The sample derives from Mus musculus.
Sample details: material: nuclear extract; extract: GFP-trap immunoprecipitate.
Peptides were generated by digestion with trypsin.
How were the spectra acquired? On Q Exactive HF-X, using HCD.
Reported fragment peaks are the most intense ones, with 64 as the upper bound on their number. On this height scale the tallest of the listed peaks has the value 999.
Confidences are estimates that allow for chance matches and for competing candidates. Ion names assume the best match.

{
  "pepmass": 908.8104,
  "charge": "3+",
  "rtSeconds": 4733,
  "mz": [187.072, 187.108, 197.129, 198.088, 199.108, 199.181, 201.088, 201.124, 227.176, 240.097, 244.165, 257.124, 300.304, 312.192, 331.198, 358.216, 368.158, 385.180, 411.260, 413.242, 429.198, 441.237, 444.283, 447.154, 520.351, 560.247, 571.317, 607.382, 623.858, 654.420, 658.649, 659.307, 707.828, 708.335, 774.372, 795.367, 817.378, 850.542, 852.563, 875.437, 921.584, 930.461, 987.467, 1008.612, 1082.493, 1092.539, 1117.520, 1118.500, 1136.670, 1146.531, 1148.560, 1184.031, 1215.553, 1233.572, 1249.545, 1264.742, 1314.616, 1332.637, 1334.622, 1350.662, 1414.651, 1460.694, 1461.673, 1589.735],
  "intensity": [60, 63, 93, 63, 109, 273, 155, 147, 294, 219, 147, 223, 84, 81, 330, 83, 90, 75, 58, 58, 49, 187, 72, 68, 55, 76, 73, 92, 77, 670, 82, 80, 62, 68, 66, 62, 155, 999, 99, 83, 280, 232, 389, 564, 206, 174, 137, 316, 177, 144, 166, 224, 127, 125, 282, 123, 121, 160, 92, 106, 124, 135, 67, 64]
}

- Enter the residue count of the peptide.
  Its length is 25 residues.

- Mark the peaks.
  187.108 = int. SV | 197.129 = int. PV | 199.181 = int. LI-CO | 201.088 = b2 | 201.124 = int. LS | 227.176 = int. LI | 244.165 = y2 | 257.124 = int. QQ | 331.198 = y3 | 411.260 = int. PLIS | 444.283 = y4 | 447.154 = b4 | 520.351 = int. PVPLI | 607.382 = int. PVPLIS | 623.858 = y12-H2O^2+ | 654.420 = y6 | 817.378 = b7 | 850.542 = y8 | 921.584 = y9 | 930.461 = b8 | 1008.612 = y10 | 1136.670 = y11 | 1146.531 = b10 | 1215.553 = b11-H2O | 1233.572 = b11 | 1314.616 = b12-H2O | 1332.637 = b12 | 1460.694 = b13

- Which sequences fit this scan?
  AEMDLKELSESVQQQSAPVPLISPK
Match confidence: 99%
Could also be: none

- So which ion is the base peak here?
  m/z 850.542 represents y8, namely the last 8 residues (PVPLISPK), charge 1+.

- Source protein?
  Protein kinase C binding protein 1 (Zmynd8, Q80Y82), residues 551 to 575.

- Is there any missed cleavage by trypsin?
  1, namely after K6.